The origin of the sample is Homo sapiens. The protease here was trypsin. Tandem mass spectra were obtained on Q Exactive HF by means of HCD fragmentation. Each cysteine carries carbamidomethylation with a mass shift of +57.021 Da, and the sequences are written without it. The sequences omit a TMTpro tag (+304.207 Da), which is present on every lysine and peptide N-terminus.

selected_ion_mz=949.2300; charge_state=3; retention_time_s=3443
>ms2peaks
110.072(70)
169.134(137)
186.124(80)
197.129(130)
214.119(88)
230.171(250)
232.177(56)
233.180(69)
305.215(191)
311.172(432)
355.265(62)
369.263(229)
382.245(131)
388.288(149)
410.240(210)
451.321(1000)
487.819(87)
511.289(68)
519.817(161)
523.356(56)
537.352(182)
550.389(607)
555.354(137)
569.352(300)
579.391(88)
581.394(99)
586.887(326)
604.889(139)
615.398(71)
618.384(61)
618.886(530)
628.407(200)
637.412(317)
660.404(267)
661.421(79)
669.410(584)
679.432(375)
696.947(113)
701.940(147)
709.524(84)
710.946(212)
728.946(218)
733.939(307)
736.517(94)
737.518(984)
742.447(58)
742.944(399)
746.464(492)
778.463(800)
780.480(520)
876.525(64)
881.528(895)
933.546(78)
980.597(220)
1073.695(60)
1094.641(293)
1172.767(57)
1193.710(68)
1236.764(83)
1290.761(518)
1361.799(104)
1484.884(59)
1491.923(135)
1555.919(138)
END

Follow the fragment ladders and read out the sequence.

The uncharged mass of the precursor at m/z 949.2300 (3+) is 2844.668 Da.

The y series is read from the C-terminus and starts from water plus a proton (19.018):
y1 451.321: +432.303 = K(+304.21)
y2 550.389: +99.068 = V
y3 679.432: +129.043 = E
y4 780.480: +101.048 = T
y5 881.528: +101.048 = T
y6 980.597: +99.069 = V
y7 1094.641: +114.044 = N
y8 1193.710: +99.069 = V
y9 1290.761: +97.051 = P
y10 1361.799: +71.038 = A
From the last y ion to the whole peptide (MH+): 1483.88 = an open gap

From a start of one proton (1.007), the b ions read from the N-terminal end:
b1 737.518: +736.511 = K(+304.21) with the terminal +304.21
b? 1236.764: +499.246 = an open gap
b? 1484.884: +248.120 = maybe F + T; order not shown
b? 1555.919: +71.035 = A

The steps fix K<499.246><248.120>APVNVTTEVK, where a mass stands for residues that they leave open.

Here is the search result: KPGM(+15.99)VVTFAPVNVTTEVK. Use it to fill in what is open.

499.246: PGM(+15.99)VV, 499.246 by calculation
248.120: TF, 248.116 by calculation
Peptide mass: 2844.660 Da (calculated).

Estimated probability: 0.98
Annotation: {"169.134": "internal PV-CO", "186.124": "internal VN-CO", "197.129": "internal PV", "214.119": "internal VN", "305.215": "intact tag", "311.172": "internal PVN", "369.263": "b1²⁺", "410.240": "internal PVNV", "451.321": "y1", "511.289": "internal PVNVT", "519.817": "b4²⁺", "550.389": "y2", "569.352": "b5²⁺", "618.886": "b6²⁺", "660.404": "b7-H2O²⁺", "661.421": "y3-H2O", "669.410": "b7²⁺", "679.432": "y3", "709.524": "a1", "733.939": "b8-H2O²⁺", "737.518": "b1", "742.944": "b8²⁺", "778.463": "b9²⁺", "780.480": "y4", "876.525": "b11²⁺", "881.528": "y5", "933.546": "b12²⁺", "980.597": "y6", "1073.695": "b5-CH4SO", "1094.641": "y7", "1172.767": "b6-CH4SO", "1193.710": "y8", "1236.764": "b6", "1290.761": "y9", "1361.799": "y10", "1484.884": "b8", "1491.923": "b9-CH4SO", "1555.919": "b9"}